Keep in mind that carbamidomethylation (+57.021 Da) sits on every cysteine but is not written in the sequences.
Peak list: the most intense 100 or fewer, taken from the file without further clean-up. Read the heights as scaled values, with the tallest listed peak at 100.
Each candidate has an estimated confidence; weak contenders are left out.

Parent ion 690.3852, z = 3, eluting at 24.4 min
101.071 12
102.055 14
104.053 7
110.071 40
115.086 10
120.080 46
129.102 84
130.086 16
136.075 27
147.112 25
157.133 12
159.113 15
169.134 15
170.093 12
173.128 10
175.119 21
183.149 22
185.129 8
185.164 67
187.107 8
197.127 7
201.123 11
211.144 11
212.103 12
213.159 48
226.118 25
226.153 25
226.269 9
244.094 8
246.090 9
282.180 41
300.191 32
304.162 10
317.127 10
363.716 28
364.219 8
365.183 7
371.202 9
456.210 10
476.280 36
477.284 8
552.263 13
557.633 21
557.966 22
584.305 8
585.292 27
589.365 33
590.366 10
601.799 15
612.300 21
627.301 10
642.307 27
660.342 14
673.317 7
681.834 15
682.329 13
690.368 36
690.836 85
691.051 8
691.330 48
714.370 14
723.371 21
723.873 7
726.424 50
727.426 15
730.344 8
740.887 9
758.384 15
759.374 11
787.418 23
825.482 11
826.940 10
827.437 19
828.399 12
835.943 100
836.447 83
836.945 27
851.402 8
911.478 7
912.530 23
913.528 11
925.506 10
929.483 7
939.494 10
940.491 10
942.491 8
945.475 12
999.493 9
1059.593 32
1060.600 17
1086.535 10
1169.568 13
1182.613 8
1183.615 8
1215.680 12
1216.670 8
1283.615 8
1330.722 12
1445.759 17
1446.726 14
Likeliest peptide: IVSVPKDN(deam)GVFSVHITSLR - 98%
Calculated mass: 2068.1317 Da
Mass error: +1.0 ppm
Backbone bonds with an ion: 14 of 18
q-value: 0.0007
Peak labels:
- 175.12: y1 +R
- 476.28: y4 +TSL
- 589.37: y5 +I
- 726.42: y6 +H
- 363.72: y6++
- 912.53: y8 +SV
- 1059.59: y9 +F
- 1215.68: y11 +GV
- 1330.72: y12 +N(deam)
- 723.37: y13++ +D
- 787.42: y14++ +K
- 835.94: y15++ +P
- 213.16: b2 +IV
- 300.19: b3 +S
- 911.48: b9
- 740.89: b14++
- 714.37: y13-H2O++
- 826.94: y15-H2O++
- 827.44: y15-NH3++
- 282.18: b3-H2O
- 939.49: b18-NH3++
- 185.16: a2
- 159.11: internal VS-CO
- 169.13: internal VP-CO
- 173.13: internal SL-CO
- 187.11: internal VS
- 197.13: internal VP
- 201.12: internal SL
- 226.15: internal PK
- 456.21: internal PKDN(deam)
- 612.30: internal PKDN(deam)GV
- 110.07: H immonium
- 120.08: F immonium
- 364.22: y6++ isotope
- 477.28: y4 isotope
- 590.37: y5 isotope
- 723.87: y13++ isotope
- 727.43: y6 isotope
- 836.45: y15++ isotope
- 836.95: y15++ 2nd isotope
- 913.53: y8 isotope
- 1060.60: y9 isotope

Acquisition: Cleaved with trypsin. Instrument for these spectra: Orbitrap Exploris 480.